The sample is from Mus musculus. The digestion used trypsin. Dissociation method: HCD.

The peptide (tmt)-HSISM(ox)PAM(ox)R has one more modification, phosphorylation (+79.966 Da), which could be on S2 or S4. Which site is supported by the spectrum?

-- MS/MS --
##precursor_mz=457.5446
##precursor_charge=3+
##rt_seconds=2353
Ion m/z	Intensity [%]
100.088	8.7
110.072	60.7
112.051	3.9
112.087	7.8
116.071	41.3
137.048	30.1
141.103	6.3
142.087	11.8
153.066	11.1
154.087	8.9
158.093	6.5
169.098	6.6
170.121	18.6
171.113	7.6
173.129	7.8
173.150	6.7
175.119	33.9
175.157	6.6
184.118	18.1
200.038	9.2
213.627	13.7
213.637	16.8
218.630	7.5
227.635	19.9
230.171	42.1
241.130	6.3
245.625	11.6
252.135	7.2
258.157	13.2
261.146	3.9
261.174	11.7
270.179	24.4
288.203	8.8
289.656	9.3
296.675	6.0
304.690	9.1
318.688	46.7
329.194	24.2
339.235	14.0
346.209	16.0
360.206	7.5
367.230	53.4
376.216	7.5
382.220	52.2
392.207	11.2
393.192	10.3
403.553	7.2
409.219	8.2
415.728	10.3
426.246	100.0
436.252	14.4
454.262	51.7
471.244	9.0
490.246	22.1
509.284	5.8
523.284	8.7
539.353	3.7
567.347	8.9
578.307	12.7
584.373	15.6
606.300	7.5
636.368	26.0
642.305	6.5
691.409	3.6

site: S4 | peptide: (tmt)-HSIS(ph)M(ox)PAM(ox)R. Compatible with b2^2 at 227.635, b2 at 454.262 and b3 at 567.347: S4. Not compatible: S2.

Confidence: 99%
Matched peaks: 110.07 Imm-H | 112.09 Imm-R-NH3 | 153.07 y2-NH3^2 | 158.09 y1-NH3 | 175.12 y1 | 184.12 b1^2 | 213.63 y4-CH4SO^2 | 218.63 b2-H2O^2 | 227.64 b2^2 | 230.17 whole tag | 245.63 y4^2 | 258.16 y2-CH4SO | 318.69 b4-H3PO4^2 | 329.19 y3-CH4SO | 339.24 a1 | 367.23 b1 | 392.21 b5-H3PO4^2 | 393.19 y3 | 426.25 y4-CH4SO | 436.25 b2-H2O | 454.26 b2 | 490.25 y4 | 539.35 a3 | 567.35 b3 | 636.37 b4-H3PO4